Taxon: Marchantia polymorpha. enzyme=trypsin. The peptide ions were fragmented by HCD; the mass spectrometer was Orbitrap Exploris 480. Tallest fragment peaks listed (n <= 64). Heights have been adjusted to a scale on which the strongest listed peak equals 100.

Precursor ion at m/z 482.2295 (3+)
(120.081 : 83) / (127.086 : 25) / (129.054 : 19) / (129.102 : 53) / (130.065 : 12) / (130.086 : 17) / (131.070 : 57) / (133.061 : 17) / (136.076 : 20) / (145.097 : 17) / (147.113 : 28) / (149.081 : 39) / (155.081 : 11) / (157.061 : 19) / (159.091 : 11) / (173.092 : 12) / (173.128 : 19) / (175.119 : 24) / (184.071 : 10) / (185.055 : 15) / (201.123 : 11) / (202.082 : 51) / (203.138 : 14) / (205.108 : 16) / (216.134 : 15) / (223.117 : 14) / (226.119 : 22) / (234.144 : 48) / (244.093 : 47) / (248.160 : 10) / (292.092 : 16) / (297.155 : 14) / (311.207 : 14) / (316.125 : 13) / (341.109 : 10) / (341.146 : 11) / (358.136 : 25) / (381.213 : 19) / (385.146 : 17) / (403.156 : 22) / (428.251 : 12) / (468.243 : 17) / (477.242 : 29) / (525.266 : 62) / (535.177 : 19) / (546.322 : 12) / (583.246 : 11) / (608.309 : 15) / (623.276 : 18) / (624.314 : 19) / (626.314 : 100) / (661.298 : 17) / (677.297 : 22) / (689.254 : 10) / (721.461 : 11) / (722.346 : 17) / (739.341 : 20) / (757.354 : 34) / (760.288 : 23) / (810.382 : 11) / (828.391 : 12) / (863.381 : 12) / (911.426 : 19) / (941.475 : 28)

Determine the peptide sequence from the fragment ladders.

Precursor m/z 482.2295 at 3+ works out to 1443.667 Da neutral mass.

y series, C-terminal residue first, counted from water plus a proton (19.018):
y1 147.113: +128.095 = K
y2 234.144: +87.031 = S
y3 381.213: +147.069 = F
y4 468.243: +87.030 = S
y5 525.266: +57.023 = G
y6 626.314: +101.048 = T
y7 757.354: +131.040 = M
y8 828.391: +71.037 = A
Remaining mass between the last y ion and MH+: 616.28 = a gap, not read here

Reading the b ions from the N-terminus, with a proton (1.007) as the start:
b2 202.082: +201.075 = maybe N + S; order not shown
b3 316.125: +114.043 = N
b4 403.156: +87.031 = S

Across the two ladders, b 403.156 to the complement of y 828.391: 214.13 = maybe L/I + T; order not shown

Putting the steps together: <gap 201.075>NS<gap 214.13>AMTGSFSK. This is not a full sequence.

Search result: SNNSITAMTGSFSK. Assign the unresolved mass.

Gap 201.075 -> SN (201.075)
Gap 214.13 -> IT (214.132)
Its calculated mass is 1443.666 Da, and the precursor gives 1443.667.

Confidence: very high
Assigned peaks: 120.08 is immonium F | 129.10 is y1-H2O+ | 130.09 is y1-NH3+ | 145.10 is int TA-CO | 147.11 is y1+ | 155.08 is int TA-H2O | 173.09 is int TA | 173.13 is int SI-CO | 184.07 is b2-H2O+ | 185.06 is b2-NH3+ | 201.12 is int SI | 202.08 is b2+ | 216.13 is y2-H2O+ | 234.14 is y2+ | 316.13 is b3+ | 381.21 is y3+ | 385.15 is b4-H2O+ | 403.16 is b4+ | 468.24 is y4+ | 525.27 is y5+ | 608.31 is y6-H2O+ | 626.31 is y6+ | 739.34 is y7-H2O+ | 757.35 is y7+ | 810.38 is y8-H2O+ | 828.39 is y8+ | 911.43 is y9-H2O+